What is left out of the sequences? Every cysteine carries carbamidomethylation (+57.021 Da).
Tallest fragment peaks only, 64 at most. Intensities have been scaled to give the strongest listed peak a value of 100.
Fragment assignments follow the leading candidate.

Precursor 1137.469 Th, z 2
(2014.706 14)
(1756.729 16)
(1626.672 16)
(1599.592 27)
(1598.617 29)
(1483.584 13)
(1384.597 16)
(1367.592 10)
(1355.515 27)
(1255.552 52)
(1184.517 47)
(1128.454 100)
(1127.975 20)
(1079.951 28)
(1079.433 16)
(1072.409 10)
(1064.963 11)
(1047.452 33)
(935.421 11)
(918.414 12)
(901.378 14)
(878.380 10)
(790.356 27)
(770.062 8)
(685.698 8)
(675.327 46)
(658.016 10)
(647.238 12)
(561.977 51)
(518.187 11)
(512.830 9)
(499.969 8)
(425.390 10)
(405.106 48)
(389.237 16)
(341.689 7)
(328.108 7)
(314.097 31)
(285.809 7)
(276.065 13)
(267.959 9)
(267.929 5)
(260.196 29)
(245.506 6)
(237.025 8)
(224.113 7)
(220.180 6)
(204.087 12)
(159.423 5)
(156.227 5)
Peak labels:
y2 +LK: 260.196
y3 +E: 389.237
y6 +GND: 675.327
y7 +D: 790.356
y8 +Q: 918.414
y9 +E: 1047.452
y10 +H: 1184.517
y11 +A: 1255.552
y12 +E: 1384.597
y14 +NQ: 1626.672
y15^2+ +E: 878.380
y18^2+ +CEL: 1079.433
b2 +DC: 276.065
b3 +E: 405.106
b4 +L: 518.187
b5 +E: 647.238
b11: 1355.515
b12 +Q: 1483.584
b13 +D: 1598.617
y8-17: 901.378
y12-17: 1367.592
b9-17: 1072.409
precursor-18^2+: 1127.975
precursor-17^2+: 1128.454
Call: DCELENQEAHEQDGNDELK as its M+1 isotope (prob. 0.90)
Modifications: only the fixed ones
Calculated monoisotopic mass: 2271.9186 Da
Bonds covered: 14 of 18
From protein: SAFB-like transcription modulator (SLTM, Q9NWH9)
Location: 106-124
Taxon: Homo sapiens
Observed mass: 2272.923 Da (M+1 peak)
Order not shown by the fragments: N6-Q7, G14-D16, L18-K19

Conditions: Organism: Homo sapiens. Sample details: strain: NB4; material: cells; medium: RPMI-1640; method: label-free nanoLC-MS/MS, Q Exactive, Top10 HCD. For digestion, trypsin was used. For these spectra the fragmentation method was HCD.